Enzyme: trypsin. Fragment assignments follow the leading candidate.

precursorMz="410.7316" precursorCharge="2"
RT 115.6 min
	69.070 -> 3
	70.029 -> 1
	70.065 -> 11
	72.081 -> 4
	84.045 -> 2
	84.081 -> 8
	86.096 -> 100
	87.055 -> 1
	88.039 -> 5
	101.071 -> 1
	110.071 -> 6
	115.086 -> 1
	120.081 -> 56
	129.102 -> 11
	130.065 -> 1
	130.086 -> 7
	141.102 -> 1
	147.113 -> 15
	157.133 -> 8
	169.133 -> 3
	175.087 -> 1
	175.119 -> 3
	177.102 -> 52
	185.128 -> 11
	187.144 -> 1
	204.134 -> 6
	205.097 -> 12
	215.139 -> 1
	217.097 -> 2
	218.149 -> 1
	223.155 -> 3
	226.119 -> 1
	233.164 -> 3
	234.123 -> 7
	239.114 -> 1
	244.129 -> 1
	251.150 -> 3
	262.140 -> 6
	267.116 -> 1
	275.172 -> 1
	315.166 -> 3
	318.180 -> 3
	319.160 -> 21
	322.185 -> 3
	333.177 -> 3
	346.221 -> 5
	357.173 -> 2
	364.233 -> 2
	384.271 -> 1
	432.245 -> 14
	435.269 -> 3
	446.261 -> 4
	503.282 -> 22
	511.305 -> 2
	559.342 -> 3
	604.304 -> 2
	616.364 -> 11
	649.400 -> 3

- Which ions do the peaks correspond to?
  imm(K-NH3) 84.081; imm(L/I) 86.096; imm(D) 88.039; imm(F) 120.081; y1-H2O 129.102; y1-NH3 130.086; y1 147.113; IA-CO internal 157.133; a2 177.102; IA internal 185.128; b2 205.097; y2-H2O 244.129; y2 262.140; b3 318.180; y3 319.160; AIGD internal 357.173; y4 432.245; y5 503.282; y6 616.364

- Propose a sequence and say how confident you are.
  GFIAIGDK
Certainty: 0.99
Close rivals: nothing close
Another precursor seems to contribute: HILFLGGSQGAK, 3+, precursor 409.90. Ions: y2 218.149; b2 251.150; y3 275.172; b3 364.233; b4 511.305; y7 604.304